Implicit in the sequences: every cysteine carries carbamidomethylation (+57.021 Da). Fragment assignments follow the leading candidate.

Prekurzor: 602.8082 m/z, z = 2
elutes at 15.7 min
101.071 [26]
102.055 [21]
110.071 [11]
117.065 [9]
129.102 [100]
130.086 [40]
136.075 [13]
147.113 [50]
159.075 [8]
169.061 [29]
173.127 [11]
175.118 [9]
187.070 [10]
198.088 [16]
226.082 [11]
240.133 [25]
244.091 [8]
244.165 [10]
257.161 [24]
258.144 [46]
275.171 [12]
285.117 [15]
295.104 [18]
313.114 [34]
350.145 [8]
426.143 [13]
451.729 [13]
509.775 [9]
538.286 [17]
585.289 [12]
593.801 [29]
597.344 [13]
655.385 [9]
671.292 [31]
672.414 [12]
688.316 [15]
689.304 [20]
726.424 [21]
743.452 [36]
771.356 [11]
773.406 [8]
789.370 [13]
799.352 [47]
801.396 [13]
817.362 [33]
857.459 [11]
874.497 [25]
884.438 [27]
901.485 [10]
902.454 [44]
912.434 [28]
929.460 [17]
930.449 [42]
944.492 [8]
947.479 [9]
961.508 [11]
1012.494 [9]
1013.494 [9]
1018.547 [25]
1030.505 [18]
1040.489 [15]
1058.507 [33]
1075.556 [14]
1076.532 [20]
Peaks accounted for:
147.113 → y1 +K
275.171 → y2 +Q
672.414 → y5 +RQL
743.452 → y6 +A
874.497 → y7 +M
961.508 → y8 +S
1018.547 → y9 +G
509.775 → y9(2+)
1075.556 → y10 +G
538.286 → y10(2+)
187.070 → b2 +EG
244.091 → b3 +G
689.304 → b7
817.362 → b8 +Q
930.449 → b9 +L
1058.507 → b10 +Q
129.102 → y1-18
130.086 → y1-17
257.161 → y2-18
258.144 → y2-17
655.385 → y5-17
726.424 → y6-17
857.459 → y7-17
944.492 → y8-17
169.061 → b2-18
226.082 → b3-18
313.114 → b4-18
671.292 → b7-18
799.352 → b8-18
912.434 → b9-18
1040.489 → b10-18
102.055 → a1
159.075 → a2
789.370 → a8
902.454 → a9
1030.505 → a10
593.801 → precursor-18(2+)
101.071 → imm(Q)
Sequence: EGGSMARQLQK
Assignment confidence: confident, 99%
Modified residues: none
Formula: C48H85N17O17S
Precursor mass error: -1.0 ppm
Intensity explained: 74%
Cleavages seen: 10 of 10
Precursor neutral mass: 1203.602 Da
Order taken from the database: none

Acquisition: Fragmentation method: HCD. No biological sample was used; the peptides were synthesised.